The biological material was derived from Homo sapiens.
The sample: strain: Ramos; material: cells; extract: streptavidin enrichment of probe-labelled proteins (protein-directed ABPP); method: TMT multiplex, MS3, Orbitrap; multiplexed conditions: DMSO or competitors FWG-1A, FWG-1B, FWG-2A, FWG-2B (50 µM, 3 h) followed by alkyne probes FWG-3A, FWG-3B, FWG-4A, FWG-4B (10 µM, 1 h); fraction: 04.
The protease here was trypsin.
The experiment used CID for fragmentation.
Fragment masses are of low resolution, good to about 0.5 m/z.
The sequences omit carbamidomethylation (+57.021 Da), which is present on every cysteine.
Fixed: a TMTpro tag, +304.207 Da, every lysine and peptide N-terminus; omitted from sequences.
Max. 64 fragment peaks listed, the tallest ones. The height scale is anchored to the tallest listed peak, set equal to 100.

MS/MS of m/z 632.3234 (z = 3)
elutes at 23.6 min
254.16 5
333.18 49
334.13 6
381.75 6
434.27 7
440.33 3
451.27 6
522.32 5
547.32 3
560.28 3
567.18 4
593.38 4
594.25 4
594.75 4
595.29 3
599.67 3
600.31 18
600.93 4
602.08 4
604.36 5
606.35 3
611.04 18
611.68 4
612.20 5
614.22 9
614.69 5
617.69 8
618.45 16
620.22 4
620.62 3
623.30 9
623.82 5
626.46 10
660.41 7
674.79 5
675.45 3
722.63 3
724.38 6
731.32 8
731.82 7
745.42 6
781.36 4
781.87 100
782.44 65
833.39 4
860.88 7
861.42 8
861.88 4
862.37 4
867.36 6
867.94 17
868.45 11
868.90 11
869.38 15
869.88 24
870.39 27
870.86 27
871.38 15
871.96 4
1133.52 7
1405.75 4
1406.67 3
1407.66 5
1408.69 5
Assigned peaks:
y3: 333.18
b4^2+: 381.75
b1: 434.27
y5: 547.32
y10^2+: 567.18
b3: 606.35
b8^2+: 618.45
precursor-18^3+: 626.46
y6: 660.41
b9^2+: 674.79
b10^2+: 724.38
y13^2+: 731.32
b4-17: 745.42
b11^2+: 781.87
b13^2+: 861.42
y10: 1133.52
Plausible peptides:
* ETARPSCEIVDGTR - very high
Modifications: only the fixed ones
Elemental formula: C71[13C]7H132N22[15N]2O28S
Error: -2.9 ppm
Bonds covered: 8 of 13
Source protein: Golgi-specific brefeldin A-resistance guanine nucleotide exchange factor 1 (GBF1, Q92538)
Position in protein: 608-621
Protein's organism: Homo sapiens
Order not shown by the fragments: T2-A3, P5-E8, G12-T13